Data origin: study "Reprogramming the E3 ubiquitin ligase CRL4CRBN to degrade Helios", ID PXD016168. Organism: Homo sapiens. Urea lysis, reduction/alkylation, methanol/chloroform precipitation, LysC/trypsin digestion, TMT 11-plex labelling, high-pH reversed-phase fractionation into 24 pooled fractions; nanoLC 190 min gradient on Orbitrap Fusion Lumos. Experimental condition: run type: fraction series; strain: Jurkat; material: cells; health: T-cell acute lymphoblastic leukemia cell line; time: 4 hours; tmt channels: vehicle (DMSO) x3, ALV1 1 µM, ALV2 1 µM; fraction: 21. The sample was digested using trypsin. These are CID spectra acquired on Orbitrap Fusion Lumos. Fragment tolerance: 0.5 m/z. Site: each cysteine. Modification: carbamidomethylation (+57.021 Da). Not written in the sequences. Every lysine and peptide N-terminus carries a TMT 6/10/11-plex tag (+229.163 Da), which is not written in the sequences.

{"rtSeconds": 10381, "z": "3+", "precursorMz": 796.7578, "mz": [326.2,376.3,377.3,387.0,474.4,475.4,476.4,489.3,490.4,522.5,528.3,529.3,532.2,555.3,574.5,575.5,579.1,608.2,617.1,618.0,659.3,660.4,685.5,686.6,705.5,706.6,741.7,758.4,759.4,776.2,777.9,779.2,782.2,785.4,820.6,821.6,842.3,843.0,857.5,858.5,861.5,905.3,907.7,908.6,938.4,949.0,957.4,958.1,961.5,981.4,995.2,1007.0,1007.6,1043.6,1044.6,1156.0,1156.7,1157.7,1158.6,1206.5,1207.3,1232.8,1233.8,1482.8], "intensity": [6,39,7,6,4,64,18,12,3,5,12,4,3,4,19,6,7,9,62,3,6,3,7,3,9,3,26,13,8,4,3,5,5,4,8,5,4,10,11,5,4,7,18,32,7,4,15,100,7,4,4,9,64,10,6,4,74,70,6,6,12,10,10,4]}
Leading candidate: CVPVNEDIPEVSDMVVK (99%)
Formula: C98[13C]8H176N22[15N]2O33S2; Theoretical neutral mass: 2387.2482 Da; Matched intensity: 49%; Protein's organism: Homo sapiens; Precursor neutral mass: 2387.252 Da; Cleavage: one end was not made by the enzyme; Residues whose order the peaks leave open: C1-V2, P3-V4, N5-D7, P9-V11
Peak assignments:
376.3: y1
475.4: y2
574.5: y3
705.5: y4
820.6: y5
907.7: y6
1232.8: y9
617.1: y9++
489.3: b2
685.5: b4
1043.6: b7
1156.7: b8
579.1: b8++
741.7: b11++
957.4: b15++
1007.0: b16++
608.2: y9-H2O++
377.3: y1 M+1
476.4: y2 M+1
490.4: b2 M+1
575.5: y3 M+1
686.6: b4 M+1
706.6: y4 M+1
821.6: y5 M+1
1044.6: b7 M+1